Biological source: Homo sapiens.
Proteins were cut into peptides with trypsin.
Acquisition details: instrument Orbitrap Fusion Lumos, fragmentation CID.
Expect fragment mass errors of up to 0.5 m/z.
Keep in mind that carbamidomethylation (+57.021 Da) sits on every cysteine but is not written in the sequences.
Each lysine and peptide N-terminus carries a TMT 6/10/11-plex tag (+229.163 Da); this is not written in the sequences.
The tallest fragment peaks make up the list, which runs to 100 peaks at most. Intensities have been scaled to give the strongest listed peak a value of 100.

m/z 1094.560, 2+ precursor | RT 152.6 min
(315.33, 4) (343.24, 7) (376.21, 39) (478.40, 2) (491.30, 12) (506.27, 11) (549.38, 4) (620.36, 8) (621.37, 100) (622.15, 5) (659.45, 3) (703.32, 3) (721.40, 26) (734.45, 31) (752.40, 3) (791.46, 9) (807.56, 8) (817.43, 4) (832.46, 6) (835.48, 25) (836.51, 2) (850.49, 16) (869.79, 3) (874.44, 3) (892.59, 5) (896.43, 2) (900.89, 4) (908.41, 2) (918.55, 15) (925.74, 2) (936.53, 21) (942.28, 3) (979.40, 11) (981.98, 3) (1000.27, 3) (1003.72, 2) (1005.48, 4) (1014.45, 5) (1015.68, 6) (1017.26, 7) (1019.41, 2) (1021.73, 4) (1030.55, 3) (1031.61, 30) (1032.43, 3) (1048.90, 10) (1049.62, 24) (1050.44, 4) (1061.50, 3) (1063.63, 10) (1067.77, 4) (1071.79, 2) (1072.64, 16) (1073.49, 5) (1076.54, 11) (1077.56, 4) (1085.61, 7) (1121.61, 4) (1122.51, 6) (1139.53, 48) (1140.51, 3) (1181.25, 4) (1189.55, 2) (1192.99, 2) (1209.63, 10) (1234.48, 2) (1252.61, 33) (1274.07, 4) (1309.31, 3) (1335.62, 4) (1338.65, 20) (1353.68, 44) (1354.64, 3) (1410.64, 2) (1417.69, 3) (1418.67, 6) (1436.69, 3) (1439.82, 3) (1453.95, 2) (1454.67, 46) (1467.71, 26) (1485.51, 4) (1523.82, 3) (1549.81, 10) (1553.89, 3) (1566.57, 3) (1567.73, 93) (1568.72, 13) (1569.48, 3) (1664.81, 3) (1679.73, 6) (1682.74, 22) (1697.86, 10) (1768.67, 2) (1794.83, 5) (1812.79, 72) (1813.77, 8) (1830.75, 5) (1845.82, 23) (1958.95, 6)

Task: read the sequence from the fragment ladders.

Neutral mass 2187.105 Da (precursor m/z 1094.560, 2+).

Take water plus a proton (19.018) as the start and read the y series from the C-terminus:
y1 376.21: +357.19 = K(+229.16)
y2 491.30: +115.09 = D
y3 620.36: +129.06 = E
y4 721.40: +101.04 = T
y5 850.49: +129.09 = E
y6 979.40: +128.91 = E
y7 1139.53: +160.13 = C(+57.02)
y8 1252.61: +113.08 = L/I
y9 1353.68: +101.07 = T
y10 1454.67: +100.99 = T
y11 1567.73: +113.06 = L/I
y12 1682.74: +115.01 = D
y13 1845.82: +163.08 = Y
Between the last y ion and the whole peptide (MH+): 342.29 = L/I with the terminal +229.16

Reading from the N-terminal end, the b series starts at a proton (1.007):
b1 343.24: +342.23 = L/I with the terminal +229.16
b2 506.27: +163.03 = Y
b3 621.37: +115.10 = D
b4 734.45: +113.08 = L/I
b5 835.48: +101.03 = T
b6 936.53: +101.05 = T
b7 1049.62: +113.09 = L/I
b8 1209.63: +160.01 = C(+57.02)
b9 1338.65: +129.02 = E
b10 1467.71: +129.06 = E
b12 1697.86: +230.15 = perhaps D + D, or E + T, or M + V (order unknown)
b13 1812.79: +114.93 = D
The gap from the last b ion to the whole peptide (MH+, less water) is 357.31, which corresponds to K(+229.16)

Matched to LYDLTTLCEETEDK, 2187.102 Da calc. The steps do not tell L from I, so the letters chosen there are not shown by the ladders.

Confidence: confident, 99%
Fragment annotation: 621.37 b3, 1567.73 y11, 1812.79 b13, 1139.53 y7, 1454.67 y10, 1353.68 y9, 376.21 y1, 1252.61 y8, 734.45 b4, 1031.61 b7-H2O, 1467.71 b10, 721.40 y4, 835.48 b5, 1049.62 b7, 1845.82 y13, 1682.74 y12, 936.53 b6, 1338.65 b9, 850.49 y5, 918.55 b6-H2O, 491.30 y2, 979.40 y6, 506.27 b2, 1209.63 b8, 1549.81 y11-H2O, 1697.86 b12, 620.36 y3, 1813.77 b13 iso1, 807.56 a5, 343.24 b1, 1085.61 precursor-H2O(2+), 832.46 y5-H2O, 1679.73 b12-H2O, 1122.51 y7-NH3, 1794.83 b13-H2O, 1050.44 b7 iso1, 1335.62 y9-H2O, 315.33 a1, 817.43 b5-H2O, 1140.51 y7 iso1, 1032.43 b7-H2O iso1, 1436.69 y10-H2O, 1439.82 a10, 1354.64 y9 iso1, 1664.81 y12-H2O, 703.32 y4-H2O, 478.40 a2, 836.51 b5 iso1